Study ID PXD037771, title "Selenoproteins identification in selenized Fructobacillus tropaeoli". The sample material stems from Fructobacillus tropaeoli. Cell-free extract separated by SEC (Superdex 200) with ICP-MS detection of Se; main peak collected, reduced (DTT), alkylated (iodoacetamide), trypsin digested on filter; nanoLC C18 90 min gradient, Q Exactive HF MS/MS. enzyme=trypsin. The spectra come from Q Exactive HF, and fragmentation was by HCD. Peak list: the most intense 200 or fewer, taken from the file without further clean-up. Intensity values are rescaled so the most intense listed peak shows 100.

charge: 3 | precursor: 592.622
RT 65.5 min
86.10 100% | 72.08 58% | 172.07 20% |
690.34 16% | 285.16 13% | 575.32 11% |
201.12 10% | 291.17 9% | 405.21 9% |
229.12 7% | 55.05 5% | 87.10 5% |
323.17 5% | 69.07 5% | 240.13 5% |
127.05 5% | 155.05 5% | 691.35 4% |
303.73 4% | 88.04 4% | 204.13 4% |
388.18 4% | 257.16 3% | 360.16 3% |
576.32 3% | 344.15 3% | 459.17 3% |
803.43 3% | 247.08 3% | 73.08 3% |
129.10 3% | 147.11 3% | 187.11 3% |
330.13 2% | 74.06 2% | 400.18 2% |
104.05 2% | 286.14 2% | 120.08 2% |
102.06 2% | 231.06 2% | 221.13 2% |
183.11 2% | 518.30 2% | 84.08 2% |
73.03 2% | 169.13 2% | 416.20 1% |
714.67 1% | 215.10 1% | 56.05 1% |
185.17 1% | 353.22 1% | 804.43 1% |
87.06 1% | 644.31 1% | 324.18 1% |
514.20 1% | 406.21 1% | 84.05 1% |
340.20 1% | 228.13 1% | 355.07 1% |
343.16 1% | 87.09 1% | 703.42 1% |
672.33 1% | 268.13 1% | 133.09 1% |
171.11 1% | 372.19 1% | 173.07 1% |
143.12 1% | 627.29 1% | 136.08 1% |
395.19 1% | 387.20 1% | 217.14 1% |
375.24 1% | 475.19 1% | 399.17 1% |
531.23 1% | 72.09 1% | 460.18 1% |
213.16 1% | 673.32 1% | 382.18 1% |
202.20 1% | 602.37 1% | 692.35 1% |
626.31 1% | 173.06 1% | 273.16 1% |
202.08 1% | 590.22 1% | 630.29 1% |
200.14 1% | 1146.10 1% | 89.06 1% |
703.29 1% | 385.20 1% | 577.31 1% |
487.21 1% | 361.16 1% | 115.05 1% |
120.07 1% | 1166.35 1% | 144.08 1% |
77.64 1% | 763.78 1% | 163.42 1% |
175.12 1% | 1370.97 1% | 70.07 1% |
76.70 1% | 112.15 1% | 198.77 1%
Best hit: GNLMDIDDVIDGLNSGK (prob. 0.99)
Modifications: none; Elemental formula: C73H122N20O29S; Theoretical neutral mass: 1774.8407 Da; Taxon: Fructobacillus tropaeoli; Stretches of unproven order: G1-N2, D7-V9
Fragment assignments:
mz,ion
72.08,imm(V)
73.08,imm(V)+i
74.06,y1^2
84.08,imm(K-NH3)
86.10,imm(L/I)
87.06,imm(N)
87.10,imm(L/I)+i
88.04,imm(D)
104.05,imm(M)
129.10,y1-H2O
143.12,internal GL-CO
144.08,a2
147.11,y1
155.05,b2-NH3
171.11,internal GL
172.07,b2
173.06,internal DG
173.07,b2+i
185.17,internal VI-CO
187.11,y2-NH3
200.14,internal NL-CO
201.12,internal DI-CO
202.08,internal NS
204.13,y2
213.16,internal VI
215.10,internal DV
228.13,internal NL
229.12,internal DI
231.06,internal DD
247.08,internal MD
257.16,a3
268.13,b3-NH3
273.16,y3-H2O
285.16,b3
286.14,internal IDG
291.17,y3
330.13,internal DDV
344.15,internal DID
360.16,internal LMD
361.16,internal LMD+i
372.19,internal GLNS
387.20,y4-H2O
388.18,y4-NH3
399.17,b4-NH3
400.18,internal DGLN
405.21,y4
406.21,y4+i
416.20,b4
475.19,internal MDID
514.20,b5-NH3
518.30,y5
531.23,b5
575.32,y6
576.32,y6+i
627.29,b6-NH3
644.31,b6
672.33,y7-H2O
673.32,y7-NH3
690.34,y7
691.35,y7+i
692.35,y7+2i
803.43,y8
804.43,y8+i